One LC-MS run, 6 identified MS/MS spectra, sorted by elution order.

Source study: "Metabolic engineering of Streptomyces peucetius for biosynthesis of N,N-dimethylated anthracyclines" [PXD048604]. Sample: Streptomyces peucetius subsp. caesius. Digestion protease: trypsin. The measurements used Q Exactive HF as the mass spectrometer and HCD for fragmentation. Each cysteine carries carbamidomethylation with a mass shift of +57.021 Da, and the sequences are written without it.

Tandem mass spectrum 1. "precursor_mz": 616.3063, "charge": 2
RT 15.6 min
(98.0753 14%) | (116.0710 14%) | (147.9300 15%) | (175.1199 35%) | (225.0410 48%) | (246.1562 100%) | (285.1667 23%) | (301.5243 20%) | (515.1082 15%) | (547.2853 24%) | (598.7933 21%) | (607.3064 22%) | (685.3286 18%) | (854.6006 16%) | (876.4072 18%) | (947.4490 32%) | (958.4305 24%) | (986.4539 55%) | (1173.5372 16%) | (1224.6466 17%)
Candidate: AGRAEAEATEAR
P(correct): 90%
Ions assigned:
(98.0753 14%) "none" | (116.0710 14%) "none" | (147.9300 15%) "none" | (175.1199 35%) "y_1" | (225.0410 48%) "none" | (246.1562 100%) "y_2" | (285.1667 23%) "b_3" | (301.5243 20%) "none" | (515.1082 15%) "none" | (547.2853 24%) "y_5" | (598.7933 21%) "none" | (607.3064 22%) "p-H2O^2" | (685.3286 18%) "b_7" | (854.6006 16%) "none" | (876.4072 18%) "y_8" | (947.4490 32%) "y_9" | (958.4305 24%) "none" | (986.4539 55%) "b_10" | (1173.5372 16%) "none" | (1224.6466 17%) "none"

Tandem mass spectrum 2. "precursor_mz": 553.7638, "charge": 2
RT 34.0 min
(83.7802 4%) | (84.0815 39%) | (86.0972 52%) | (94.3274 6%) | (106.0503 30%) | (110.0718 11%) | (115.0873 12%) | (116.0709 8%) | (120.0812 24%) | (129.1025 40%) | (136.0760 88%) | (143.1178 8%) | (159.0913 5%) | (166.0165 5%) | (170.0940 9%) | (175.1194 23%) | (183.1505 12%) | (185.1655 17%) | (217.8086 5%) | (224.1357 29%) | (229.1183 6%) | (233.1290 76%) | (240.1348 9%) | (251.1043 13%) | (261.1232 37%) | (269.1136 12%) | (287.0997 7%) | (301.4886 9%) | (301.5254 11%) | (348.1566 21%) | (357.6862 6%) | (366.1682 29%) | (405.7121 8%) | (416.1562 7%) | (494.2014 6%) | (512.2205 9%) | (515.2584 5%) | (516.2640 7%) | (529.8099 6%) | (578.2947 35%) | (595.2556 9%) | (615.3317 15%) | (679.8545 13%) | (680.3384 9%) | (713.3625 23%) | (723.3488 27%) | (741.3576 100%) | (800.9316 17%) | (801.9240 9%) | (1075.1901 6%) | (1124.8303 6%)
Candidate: KTGSGFYPYS
P(correct): 90%
Ions assigned:
(83.7802 4%) "none" | (84.0815 39%) "Imm-K-NH3" | (86.0972 52%) "none" | (94.3274 6%) "none" | (106.0503 30%) "y_1" | (110.0718 11%) "none" | (115.0873 12%) "none" | (116.0709 8%) "none" | (120.0812 24%) "Imm-F" | (129.1025 40%) "none" | (136.0760 88%) "Imm-Y" | (143.1178 8%) "none" | (159.0913 5%) "none" | (166.0165 5%) "none" | (170.0940 9%) "none" | (175.1194 23%) "none" | (183.1505 12%) "none" | (185.1655 17%) "none" | (217.8086 5%) "none" | (224.1357 29%) "none" | (229.1183 6%) "none" | (233.1290 76%) "none" | (240.1348 9%) "none" | (251.1043 13%) "y_2-H2O" | (261.1232 37%) "none" | (269.1136 12%) "y_2" | (287.0997 7%) "none" | (301.4886 9%) "none" | (301.5254 11%) "none" | (348.1566 21%) "y_3-H2O" | (357.6862 6%) "none" | (366.1682 29%) "y_3" | (405.7121 8%) "none" | (416.1562 7%) "none" | (494.2014 6%) "none" | (512.2205 9%) "none" | (515.2584 5%) "none" | (516.2640 7%) "none" | (529.8099 6%) "none" | (578.2947 35%) "b_6" | (595.2556 9%) "none" | (615.3317 15%) "none" | (679.8545 13%) "none" | (680.3384 9%) "none" | (713.3625 23%) "a_7" | (723.3488 27%) "b_7-H2O" | (741.3576 100%) "b_7" | (800.9316 17%) "none" | (801.9240 9%) "none" | (1075.1901 6%) "none" | (1124.8303 6%) "none"

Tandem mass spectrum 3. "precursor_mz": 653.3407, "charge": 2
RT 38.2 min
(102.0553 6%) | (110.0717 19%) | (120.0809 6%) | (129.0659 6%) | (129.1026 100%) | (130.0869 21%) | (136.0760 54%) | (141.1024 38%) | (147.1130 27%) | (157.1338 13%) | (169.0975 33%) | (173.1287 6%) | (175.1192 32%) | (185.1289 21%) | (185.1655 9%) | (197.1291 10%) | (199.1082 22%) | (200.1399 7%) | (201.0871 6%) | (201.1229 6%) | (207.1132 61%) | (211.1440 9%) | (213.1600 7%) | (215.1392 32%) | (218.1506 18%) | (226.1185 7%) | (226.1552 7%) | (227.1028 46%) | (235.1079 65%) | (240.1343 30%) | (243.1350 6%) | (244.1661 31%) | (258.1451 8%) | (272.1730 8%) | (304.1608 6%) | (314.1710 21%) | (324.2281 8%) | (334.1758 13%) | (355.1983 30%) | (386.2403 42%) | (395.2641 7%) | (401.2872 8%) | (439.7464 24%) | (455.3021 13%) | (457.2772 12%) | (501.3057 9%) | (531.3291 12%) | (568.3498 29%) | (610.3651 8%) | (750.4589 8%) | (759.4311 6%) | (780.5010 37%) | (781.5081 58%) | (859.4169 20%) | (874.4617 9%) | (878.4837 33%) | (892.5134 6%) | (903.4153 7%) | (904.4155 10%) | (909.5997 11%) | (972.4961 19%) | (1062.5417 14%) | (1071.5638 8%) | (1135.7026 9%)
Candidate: AYVLDQDSGLPK
P(correct): 99%
Ions assigned:
(102.0553 6%) "none" | (110.0717 19%) "none" | (120.0809 6%) "none" | (129.0659 6%) "none" | (129.1026 100%) "y_1-H2O" | (130.0869 21%) "y_1-NH3" | (136.0760 54%) "Imm-Y" | (141.1024 38%) "none" | (147.1130 27%) "y_1" | (157.1338 13%) "none" | (169.0975 33%) "none" | (173.1287 6%) "none" | (175.1192 32%) "none" | (185.1289 21%) "none" | (185.1655 9%) "none" | (197.1291 10%) "none" | (199.1082 22%) "none" | (200.1399 7%) "none" | (201.0871 6%) "none" | (201.1229 6%) "none" | (207.1132 61%) "a_2" | (211.1440 9%) "none" | (213.1600 7%) "none" | (215.1392 32%) "none" | (218.1506 18%) "none" | (226.1185 7%) "none" | (226.1552 7%) "y_2-H2O" | (227.1028 46%) "none" | (235.1079 65%) "b_2" | (240.1343 30%) "int(SGL-H2O)" | (243.1350 6%) "none" | (244.1661 31%) "y_2" | (258.1451 8%) "int(SGL)" | (272.1730 8%) "none" | (304.1608 6%) "none" | (314.1710 21%) "none" | (324.2281 8%) "none" | (334.1758 13%) "b_3" | (355.1983 30%) "int(SGLP)" | (386.2403 42%) "none" | (395.2641 7%) "none" | (401.2872 8%) "none" | (439.7464 24%) "none" | (455.3021 13%) "none" | (457.2772 12%) "none" | (501.3057 9%) "y_5" | (531.3291 12%) "none" | (568.3498 29%) "none" | (610.3651 8%) "none" | (750.4589 8%) "none" | (759.4311 6%) "none" | (780.5010 37%) "none" | (781.5081 58%) "none" | (859.4169 20%) "y_8" | (874.4617 9%) "none" | (878.4837 33%) "none" | (892.5134 6%) "none" | (903.4153 7%) "none" | (904.4155 10%) "none" | (909.5997 11%) "none" | (972.4961 19%) "y_9" | (1062.5417 14%) "none" | (1071.5638 8%) "y_10" | (1135.7026 9%) "none"

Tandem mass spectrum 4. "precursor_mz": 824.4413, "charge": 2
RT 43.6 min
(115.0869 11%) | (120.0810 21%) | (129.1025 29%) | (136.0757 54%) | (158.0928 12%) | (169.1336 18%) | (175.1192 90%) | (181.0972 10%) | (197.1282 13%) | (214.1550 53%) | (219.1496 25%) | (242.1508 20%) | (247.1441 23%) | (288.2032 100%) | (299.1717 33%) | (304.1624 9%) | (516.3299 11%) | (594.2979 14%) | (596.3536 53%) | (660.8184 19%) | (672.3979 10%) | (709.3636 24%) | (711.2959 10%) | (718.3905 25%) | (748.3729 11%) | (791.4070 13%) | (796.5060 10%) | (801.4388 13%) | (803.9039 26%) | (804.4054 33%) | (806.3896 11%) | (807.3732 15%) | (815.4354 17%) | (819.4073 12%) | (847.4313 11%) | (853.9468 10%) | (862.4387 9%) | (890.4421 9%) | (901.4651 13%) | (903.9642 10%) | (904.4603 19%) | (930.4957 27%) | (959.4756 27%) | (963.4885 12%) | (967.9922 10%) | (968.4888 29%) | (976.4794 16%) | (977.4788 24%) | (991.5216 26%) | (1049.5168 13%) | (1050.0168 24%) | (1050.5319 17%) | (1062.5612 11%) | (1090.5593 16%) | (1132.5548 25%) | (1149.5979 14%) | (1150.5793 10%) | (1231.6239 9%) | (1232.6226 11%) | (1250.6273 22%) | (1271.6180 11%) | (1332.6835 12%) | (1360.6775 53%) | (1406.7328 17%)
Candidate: VFLRSDEEIAAEIR
P(correct): 99%
Ions assigned:
(115.0869 11%) "none" | (120.0810 21%) "Imm-F" | (129.1025 29%) "none" | (136.0757 54%) "none" | (158.0928 12%) "y_1-NH3" | (169.1336 18%) "none" | (175.1192 90%) "y_1" | (181.0972 10%) "none" | (197.1282 13%) "none" | (214.1550 53%) "none" | (219.1496 25%) "a_2" | (242.1508 20%) "none" | (247.1441 23%) "b_2" | (288.2032 100%) "y_2" | (299.1717 33%) "none" | (304.1624 9%) "none" | (516.3299 11%) "b_4" | (594.2979 14%) "none" | (596.3536 53%) "none" | (660.8184 19%) "none" | (672.3979 10%) "y_6" | (709.3636 24%) "none" | (711.2959 10%) "none" | (718.3905 25%) "b_6" | (748.3729 11%) "none" | (791.4070 13%) "none" | (796.5060 10%) "none" | (801.4388 13%) "y_7" | (803.9039 26%) "none" | (804.4054 33%) "none" | (806.3896 11%) "none" | (807.3732 15%) "none" | (815.4354 17%) "p-H2O^2" | (819.4073 12%) "none" | (847.4313 11%) "b_7" | (853.9468 10%) "none" | (862.4387 9%) "none" | (890.4421 9%) "none" | (901.4651 13%) "none" | (903.9642 10%) "none" | (904.4603 19%) "none" | (930.4957 27%) "y_8" | (959.4756 27%) "none" | (963.4885 12%) "none" | (967.9922 10%) "none" | (968.4888 29%) "none" | (976.4794 16%) "b_8" | (977.4788 24%) "none" | (991.5216 26%) "none" | (1049.5168 13%) "none" | (1050.0168 24%) "none" | (1050.5319 17%) "none" | (1062.5612 11%) "none" | (1090.5593 16%) "none" | (1132.5548 25%) "y_10" | (1149.5979 14%) "none" | (1150.5793 10%) "none" | (1231.6239 9%) "b_11" | (1232.6226 11%) "b_11 13C" | (1250.6273 22%) "none" | (1271.6180 11%) "y_11-NH3" | (1332.6835 12%) "a_12" | (1360.6775 53%) "b_12" | (1406.7328 17%) "none"

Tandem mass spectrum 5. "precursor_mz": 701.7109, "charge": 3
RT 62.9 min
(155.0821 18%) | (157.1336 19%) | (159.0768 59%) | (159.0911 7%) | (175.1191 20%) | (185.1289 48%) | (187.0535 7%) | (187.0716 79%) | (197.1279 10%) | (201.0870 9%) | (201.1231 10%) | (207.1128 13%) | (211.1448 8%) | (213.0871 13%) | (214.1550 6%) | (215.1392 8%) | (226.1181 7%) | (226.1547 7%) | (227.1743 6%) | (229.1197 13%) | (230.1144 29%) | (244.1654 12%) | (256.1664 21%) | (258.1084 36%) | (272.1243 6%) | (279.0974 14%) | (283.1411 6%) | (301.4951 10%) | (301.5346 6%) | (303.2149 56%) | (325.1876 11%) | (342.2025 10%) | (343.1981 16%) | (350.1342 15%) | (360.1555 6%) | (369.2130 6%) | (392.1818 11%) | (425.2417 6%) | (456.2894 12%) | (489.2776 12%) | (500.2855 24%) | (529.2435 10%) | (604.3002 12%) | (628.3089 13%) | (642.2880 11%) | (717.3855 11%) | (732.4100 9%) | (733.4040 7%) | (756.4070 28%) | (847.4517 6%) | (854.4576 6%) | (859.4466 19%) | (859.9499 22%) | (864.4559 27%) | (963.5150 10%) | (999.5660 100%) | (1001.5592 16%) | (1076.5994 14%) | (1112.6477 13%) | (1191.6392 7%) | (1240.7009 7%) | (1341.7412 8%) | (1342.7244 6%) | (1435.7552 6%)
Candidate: DAAYDLLTQIPGITCVKPK
P(correct): 90%
Ions assigned:
(155.0821 18%) "none" | (157.1336 19%) "none" | (159.0768 59%) "a_2" | (159.0911 7%) "none" | (175.1191 20%) "none" | (185.1289 48%) "none" | (187.0535 7%) "none" | (187.0716 79%) "b_2" | (197.1279 10%) "none" | (201.0870 9%) "none" | (201.1231 10%) "none" | (207.1128 13%) "none" | (211.1448 8%) "none" | (213.0871 13%) "none" | (214.1550 6%) "none" | (215.1392 8%) "none" | (226.1181 7%) "none" | (226.1547 7%) "y_2-H2O" | (227.1743 6%) "none" | (229.1197 13%) "none" | (230.1144 29%) "a_3" | (244.1654 12%) "y_2" | (256.1664 21%) "none" | (258.1084 36%) "b_3" | (272.1243 6%) "none" | (279.0974 14%) "none" | (283.1411 6%) "none" | (301.4951 10%) "none" | (301.5346 6%) "none" | (303.2149 56%) "none" | (325.1876 11%) "int(LTQ-H2O)" | (342.2025 10%) "int(DLL)" | (343.1981 16%) "int(LTQ)" | (350.1342 15%) "int(AYD)" | (360.1555 6%) "none" | (369.2130 6%) "int(PGIT)" | (392.1818 11%) "int(YDL)" | (425.2417 6%) "none" | (456.2894 12%) "none" | (489.2776 12%) "none" | (500.2855 24%) "y_9^2" | (529.2435 10%) "int(PGITC)" | (604.3002 12%) "none" | (628.3089 13%) "int(PGITCV)" | (642.2880 11%) "none" | (717.3855 11%) "none" | (732.4100 9%) "y_6" | (733.4040 7%) "none" | (756.4070 28%) "none" | (847.4517 6%) "none" | (854.4576 6%) "none" | (859.4466 19%) "none" | (859.9499 22%) "none" | (864.4559 27%) "none" | (963.5150 10%) "none" | (999.5660 100%) "y_9" | (1001.5592 16%) "none" | (1076.5994 14%) "none" | (1112.6477 13%) "y_10" | (1191.6392 7%) "none" | (1240.7009 7%) "y_11" | (1341.7412 8%) "none" | (1342.7244 6%) "none" | (1435.7552 6%) "none"
Probably co-isolated: IAAEPGAGPFDLVFIDADKR, 3+, precursor 701.37. Ions: y_1 175.1191, b_2 185.1289, b_3 256.1664, y_2 303.2149, y_4 489.2776, y_5 604.3002, y_6 717.3855, y_7 864.4559, y_10 1191.6392, y_12 1435.7552

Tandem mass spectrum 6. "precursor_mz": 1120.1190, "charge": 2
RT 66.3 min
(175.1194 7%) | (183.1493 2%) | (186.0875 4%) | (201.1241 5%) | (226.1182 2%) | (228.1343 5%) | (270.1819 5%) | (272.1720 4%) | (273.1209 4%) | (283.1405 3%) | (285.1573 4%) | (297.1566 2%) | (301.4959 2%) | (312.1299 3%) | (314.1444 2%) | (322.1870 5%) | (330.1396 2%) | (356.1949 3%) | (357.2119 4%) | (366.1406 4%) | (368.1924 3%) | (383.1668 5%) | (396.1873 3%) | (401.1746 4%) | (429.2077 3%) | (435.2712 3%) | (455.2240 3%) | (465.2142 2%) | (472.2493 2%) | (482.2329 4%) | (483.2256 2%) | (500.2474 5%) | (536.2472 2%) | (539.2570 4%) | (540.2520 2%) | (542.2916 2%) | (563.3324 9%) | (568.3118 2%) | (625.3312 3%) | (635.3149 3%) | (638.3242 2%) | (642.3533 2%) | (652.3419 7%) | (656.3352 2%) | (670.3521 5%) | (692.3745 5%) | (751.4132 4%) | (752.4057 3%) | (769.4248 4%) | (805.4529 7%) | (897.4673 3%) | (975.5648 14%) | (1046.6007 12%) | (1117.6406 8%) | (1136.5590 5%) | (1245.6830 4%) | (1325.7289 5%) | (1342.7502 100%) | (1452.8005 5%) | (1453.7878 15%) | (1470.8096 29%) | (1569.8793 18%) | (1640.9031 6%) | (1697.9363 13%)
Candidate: GVISGQGAVQPQAAGLLEQIFR
P(correct): 99%
Ions assigned:
(175.1194 7%) "y_1" | (183.1493 2%) "none" | (186.0875 4%) "int(GQ)" | (201.1241 5%) "int(IS)" | (226.1182 2%) "int(QP)" | (228.1343 5%) "int(VQ)" | (270.1819 5%) "b_3" | (272.1720 4%) "none" | (273.1209 4%) "int(SGQ)" | (283.1405 3%) "none" | (285.1573 4%) "none" | (297.1566 2%) "int(PQA)" | (301.4959 2%) "none" | (312.1299 3%) "none" | (314.1444 2%) "int(GQGA)" | (322.1870 5%) "y_2" | (330.1396 2%) "int(SGQG)" | (356.1949 3%) "int(QGAV)" | (357.2119 4%) "b_4" | (366.1406 4%) "none" | (368.1924 3%) "int(PQAA)" | (383.1668 5%) "none" | (396.1873 3%) "none" | (401.1746 4%) "none" | (429.2077 3%) "none" | (435.2712 3%) "y_3" | (455.2240 3%) "none" | (465.2142 2%) "none" | (472.2493 2%) "none" | (482.2329 4%) "none" | (483.2256 2%) "none" | (500.2474 5%) "none" | (536.2472 2%) "none" | (539.2570 4%) "none" | (540.2520 2%) "none" | (542.2916 2%) "b_6" | (563.3324 9%) "y_4" | (568.3118 2%) "none" | (625.3312 3%) "none" | (635.3149 3%) "none" | (638.3242 2%) "none" | (642.3533 2%) "a_8" | (652.3419 7%) "b_8-H2O" | (656.3352 2%) "none" | (670.3521 5%) "b_8" | (692.3745 5%) "y_5" | (751.4132 4%) "b_9-H2O" | (752.4057 3%) "none" | (769.4248 4%) "b_9" | (805.4529 7%) "y_6" | (897.4673 3%) "none" | (975.5648 14%) "y_8" | (1046.6007 12%) "y_9" | (1117.6406 8%) "y_10" | (1136.5590 5%) "none" | (1245.6830 4%) "y_11" | (1325.7289 5%) "y_12-NH3" | (1342.7502 100%) "y_12" | (1452.8005 5%) "y_13-H2O" | (1453.7878 15%) "y_13-NH3" | (1470.8096 29%) "y_13" | (1569.8793 18%) "y_14" | (1640.9031 6%) "y_15" | (1697.9363 13%) "y_16"